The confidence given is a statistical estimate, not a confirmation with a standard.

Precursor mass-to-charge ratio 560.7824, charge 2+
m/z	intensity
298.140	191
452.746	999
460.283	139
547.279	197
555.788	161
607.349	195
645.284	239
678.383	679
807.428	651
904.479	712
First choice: TDPEAFAELK, 99%
Chemical formula: C50H77N11O18
Calculated monoisotopic mass: 1119.5448 Da
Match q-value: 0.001
Neutral mass: 1119.550 Da
Cleavage: one end was not made by the enzyme
Fragment annotation: 298.140 -> PEA internal, 452.746 -> y8^2+, 460.283 -> y4, 607.349 -> y5, 678.383 -> y6, 807.428 -> y7, 904.479 -> y8

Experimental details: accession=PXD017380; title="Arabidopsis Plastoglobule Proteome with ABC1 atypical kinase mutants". The sample was sourced from Arabidopsis thaliana. Proteins were digested with trypsin. The instrument used was Q Exactive.